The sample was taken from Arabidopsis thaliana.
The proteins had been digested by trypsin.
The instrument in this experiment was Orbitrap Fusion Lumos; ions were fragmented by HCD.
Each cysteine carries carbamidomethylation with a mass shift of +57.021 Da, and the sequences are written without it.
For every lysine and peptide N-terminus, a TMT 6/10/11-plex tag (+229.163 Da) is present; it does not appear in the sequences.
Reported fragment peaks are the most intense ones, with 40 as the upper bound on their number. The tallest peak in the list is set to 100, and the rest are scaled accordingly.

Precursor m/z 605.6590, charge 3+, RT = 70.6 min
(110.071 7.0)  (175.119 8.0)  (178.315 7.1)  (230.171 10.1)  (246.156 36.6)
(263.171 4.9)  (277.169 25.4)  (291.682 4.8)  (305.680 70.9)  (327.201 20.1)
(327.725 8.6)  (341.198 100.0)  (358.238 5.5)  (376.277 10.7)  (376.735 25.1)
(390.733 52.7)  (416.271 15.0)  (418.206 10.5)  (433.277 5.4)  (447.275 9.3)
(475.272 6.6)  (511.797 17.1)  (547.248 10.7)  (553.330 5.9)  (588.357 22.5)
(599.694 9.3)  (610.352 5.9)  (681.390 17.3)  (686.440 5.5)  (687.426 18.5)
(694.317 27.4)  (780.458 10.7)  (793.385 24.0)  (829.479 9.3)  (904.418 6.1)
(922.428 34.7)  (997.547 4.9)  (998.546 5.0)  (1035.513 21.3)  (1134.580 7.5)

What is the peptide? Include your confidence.
- SVHGAVIEVFEGDAR, firm, 99%

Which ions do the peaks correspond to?
- 110.071: immonium H
- 175.119: y1
- 230.171: cleaved tag
- 246.156: y2
- 277.169: b3(2+)
- 305.680: b4(2+)
- 341.198: b5(2+)
- 390.733: b6(2+)
- 416.271: b2
- 418.206: y4
- 447.275: b7(2+)
- 511.797: b8(2+)
- 547.248: y5
- 553.330: b3
- 610.352: b4
- 681.390: b5
- 694.317: y6
- 780.458: b6
- 793.385: y7
- 904.418: y8-H2O
- 922.428: y8
- 1035.513: y9
- 1134.580: y10

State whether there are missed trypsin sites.
None.

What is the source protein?
UspA domain-containing protein (C24_LOCUS11137, A0A5S9X7V0), residues 127 to 141; the same sequence is also encoded elsewhere (other genes: 1).

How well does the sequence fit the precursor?
The mass error is +1.4 ppm, as the calculated m/z is 605.6581.